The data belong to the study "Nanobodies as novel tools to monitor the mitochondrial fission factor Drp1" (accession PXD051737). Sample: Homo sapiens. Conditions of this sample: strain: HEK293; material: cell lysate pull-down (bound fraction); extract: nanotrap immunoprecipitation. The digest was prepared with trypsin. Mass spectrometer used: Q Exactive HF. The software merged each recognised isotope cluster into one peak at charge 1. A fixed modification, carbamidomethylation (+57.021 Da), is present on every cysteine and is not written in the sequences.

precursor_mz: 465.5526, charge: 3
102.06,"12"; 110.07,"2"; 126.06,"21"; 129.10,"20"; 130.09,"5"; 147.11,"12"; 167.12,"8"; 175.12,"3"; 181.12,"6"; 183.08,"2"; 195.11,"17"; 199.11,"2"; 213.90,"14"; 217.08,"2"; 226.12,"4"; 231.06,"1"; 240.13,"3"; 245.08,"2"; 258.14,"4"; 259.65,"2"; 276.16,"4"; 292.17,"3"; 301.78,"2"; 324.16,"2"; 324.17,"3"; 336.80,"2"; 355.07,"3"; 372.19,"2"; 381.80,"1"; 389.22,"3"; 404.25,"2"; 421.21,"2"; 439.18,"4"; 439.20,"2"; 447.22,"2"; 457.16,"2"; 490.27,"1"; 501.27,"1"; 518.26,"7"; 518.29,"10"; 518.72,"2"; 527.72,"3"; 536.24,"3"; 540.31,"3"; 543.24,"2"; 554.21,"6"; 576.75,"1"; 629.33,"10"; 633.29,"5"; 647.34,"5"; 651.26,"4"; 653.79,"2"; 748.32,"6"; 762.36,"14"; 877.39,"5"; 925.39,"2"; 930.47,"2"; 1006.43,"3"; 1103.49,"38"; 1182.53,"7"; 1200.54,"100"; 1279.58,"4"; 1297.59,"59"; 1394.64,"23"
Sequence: PPPPEDDENKEK - confident
Modified residues: none
Precursor error: -0.1 ppm
Matched intensity: 84%
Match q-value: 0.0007
Protein's organism: Homo sapiens
Peak identities:
* 147.11 = y1
* 276.16 = y2
* 404.25 = y3
* 518.29 = y4
* 259.65 = y4(2+)
* 647.34 = y5
* 324.17 = y5(2+)
* 762.36 = y6
* 877.39 = y7
* 439.20 = y7(2+)
* 1006.43 = y8
* 1103.49 = y9
* 1200.54 = y10
* 1297.59 = y11
* 195.11 = b2
* 292.17 = b3
* 389.22 = b4
* 518.26 = b5
* 633.29 = b6
* 748.32 = b7
* 129.10 = y1-H2O
* 130.09 = y1-NH3
* 258.14 = y2-H2O
* 501.27 = y4-NH3
* 629.33 = y5-H2O
* 543.24 = y9-H2O(2+)
* 1182.53 = y10-H2O
* 1279.58 = y11-H2O
* 167.12 = a2
* 490.27 = a5
* 1394.64 = prec
* 217.08 = ED-CO internal
* 231.06 = DD internal
* 245.08 = ED internal
* 324.16 = PPE internal
* 372.19 = ENK internal
* 421.21 = PPPE internal
* 439.18 = PPED internal
* 457.16 = PEDD internal
* 536.24 = PPPED internal
* 554.21 = PPEDD internal
* 651.26 = PPPEDD internal
* 102.06 = E immonium